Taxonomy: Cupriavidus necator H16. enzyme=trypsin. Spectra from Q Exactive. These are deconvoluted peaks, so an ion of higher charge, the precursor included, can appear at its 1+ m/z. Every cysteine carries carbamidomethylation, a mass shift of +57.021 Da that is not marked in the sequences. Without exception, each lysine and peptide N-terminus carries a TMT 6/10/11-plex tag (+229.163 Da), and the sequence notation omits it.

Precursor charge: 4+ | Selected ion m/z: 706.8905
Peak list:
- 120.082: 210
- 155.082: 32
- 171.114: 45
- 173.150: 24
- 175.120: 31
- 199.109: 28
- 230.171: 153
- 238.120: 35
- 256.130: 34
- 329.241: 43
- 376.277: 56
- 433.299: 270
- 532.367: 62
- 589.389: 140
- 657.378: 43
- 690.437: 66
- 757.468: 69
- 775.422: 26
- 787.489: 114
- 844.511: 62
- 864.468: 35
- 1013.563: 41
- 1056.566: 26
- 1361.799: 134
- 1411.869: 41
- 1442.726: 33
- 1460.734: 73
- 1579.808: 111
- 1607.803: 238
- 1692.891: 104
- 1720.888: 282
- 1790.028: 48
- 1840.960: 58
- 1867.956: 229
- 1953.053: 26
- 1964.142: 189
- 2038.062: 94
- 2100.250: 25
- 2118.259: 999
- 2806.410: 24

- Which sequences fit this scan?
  {"AGLADENRPYGSFLFLGPTGVGK": "99%"}

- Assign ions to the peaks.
  376.277: y1, 433.299: y2, 532.367: y3, 589.389: y4, 690.437: y5, 787.489: y6, 844.511: y7, 657.378: b5, 1056.566: b8, 1460.734: b12, 1607.803: b13, 1720.888: b14, 1867.956: b15, 2038.062: b17, 1442.726: b12-H2O, 1579.808: a13, 1692.891: a14, 155.082: internal-GP, 171.114: internal-GL, 199.109: internal-PT, 238.120: internal-GPT-H2O, 256.130: internal-GPT, 120.082: F immonium, 230.171: tag ion

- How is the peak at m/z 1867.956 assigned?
  The ion b15 accounts for m/z 1867.956: the first 15 residues (AGLADENRPYGSFLF), charge 1+.

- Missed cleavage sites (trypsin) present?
  None.

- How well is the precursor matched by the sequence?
  The error is +0.1 ppm relative to the theoretical m/z of 706.8904.